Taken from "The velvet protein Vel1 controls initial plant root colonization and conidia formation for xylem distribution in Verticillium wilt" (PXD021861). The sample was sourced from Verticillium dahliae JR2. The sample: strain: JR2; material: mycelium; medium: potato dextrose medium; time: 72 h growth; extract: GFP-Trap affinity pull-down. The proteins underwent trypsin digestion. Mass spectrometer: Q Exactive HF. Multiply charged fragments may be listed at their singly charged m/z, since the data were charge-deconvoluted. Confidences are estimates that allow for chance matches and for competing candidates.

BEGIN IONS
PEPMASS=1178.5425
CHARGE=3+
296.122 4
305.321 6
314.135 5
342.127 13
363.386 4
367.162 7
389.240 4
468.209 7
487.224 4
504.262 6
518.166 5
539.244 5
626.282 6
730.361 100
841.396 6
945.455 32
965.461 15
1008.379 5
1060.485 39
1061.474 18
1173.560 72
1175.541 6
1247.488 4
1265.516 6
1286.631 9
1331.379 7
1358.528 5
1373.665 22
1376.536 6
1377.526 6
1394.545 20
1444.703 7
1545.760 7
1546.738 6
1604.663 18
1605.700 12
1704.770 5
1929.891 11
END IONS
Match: TDDADSSSTQSGLEPLPESATASILDSQPEDLEK (prob. 90%)
Mods: none
Elemental formula: C145H233N37O65
Monoisotopic mass: 3532.6064 Da
Mass error: -0.2 ppm
Matched intensity: 80%
Bonds covered: 15 of 33
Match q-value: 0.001
Source protein: UDP-N-acetylglucosamine diphosphorylase (BJF96_g807, A0A2J8F5S4)
Residues: 80-113
Measured neutral mass: 3532.606 Da
Order not fixed by the main ion series: T1-D5, S6-Q10, S11-L13, P15-L16, P17-A20, S27-Q28, P29-E30, L32-K34
Annotation: internal PED (342.127), y3 (389.240), y4 (504.262), b5 (518.166), y6 (730.361), y7-NH3 (841.396), y8 (945.455), y18²⁺ (965.461), b10 (1008.379), y9 (1060.485), y10 (1173.560), b13-H2O (1247.488), b13 (1265.516), y11 (1286.631), y12 (1373.665), b14-H2O (1376.536), b14-NH3 (1377.526), b14 (1394.545), y13 (1444.703), y14 (1545.760), b16 (1604.663), y18 (1929.891)